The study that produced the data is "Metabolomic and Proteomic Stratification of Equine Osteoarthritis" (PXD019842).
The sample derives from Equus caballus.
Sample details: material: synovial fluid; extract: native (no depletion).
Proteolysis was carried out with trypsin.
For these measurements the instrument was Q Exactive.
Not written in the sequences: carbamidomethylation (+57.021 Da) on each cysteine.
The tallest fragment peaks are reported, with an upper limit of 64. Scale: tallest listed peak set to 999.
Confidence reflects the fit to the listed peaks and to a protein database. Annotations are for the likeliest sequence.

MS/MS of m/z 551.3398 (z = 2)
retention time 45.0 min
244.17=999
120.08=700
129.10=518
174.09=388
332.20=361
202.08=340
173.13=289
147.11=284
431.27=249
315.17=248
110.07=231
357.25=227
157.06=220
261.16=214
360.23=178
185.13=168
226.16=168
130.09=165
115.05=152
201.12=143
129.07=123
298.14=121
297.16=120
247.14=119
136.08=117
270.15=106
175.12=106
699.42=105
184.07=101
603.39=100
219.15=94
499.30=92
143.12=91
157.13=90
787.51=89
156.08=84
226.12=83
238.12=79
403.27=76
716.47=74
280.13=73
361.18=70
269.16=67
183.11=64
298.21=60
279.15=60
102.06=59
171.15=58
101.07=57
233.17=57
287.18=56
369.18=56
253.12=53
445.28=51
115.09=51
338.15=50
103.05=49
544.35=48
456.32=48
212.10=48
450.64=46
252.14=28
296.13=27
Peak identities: 147.11 -> y1 +K; 244.17 -> y2 +P; 357.25 -> y3 +L; 456.32 -> y4 +V; 603.39 -> y5 +F; 716.47 -> y6 +L; 787.51 -> y7 +A; 202.08 -> b2 +NS; 315.17 -> b3 +L; 129.10 -> y1-H2O; 130.09 -> y1-NH3; 226.16 -> y2-H2O; 184.07 -> b2-H2O; 297.16 -> b3-H2O; 298.14 -> b3-NH3; 369.18 -> b4-NH3; 174.09 -> a2; 287.18 -> a3; 157.13 -> int(LA-CO); 173.13 -> int(SL-CO); 183.11 -> int(SL-H2O); 185.13 -> int(LA); 201.12 -> int(SL); 219.15 -> int(FV-CO); 233.17 -> int(LF-CO); 247.14 -> int(FV); 261.16 -> int(LF); 298.21 -> int(LAL); 332.20 -> int(ALF); 360.23 -> int(LFV); 431.27 -> int(ALFV); 445.28 -> int(LALF); 120.08 -> F immonium
First choice: NSLALFVLPK, very strong
Mods: none; Precursor mass error: +5.1 ppm; From protein: Thyroxine-binding globulin (SERPINA7, F6ZRF6); Protein positions: 286-295; Taxon: Equus caballus; Measured neutral mass: 1100.665 Da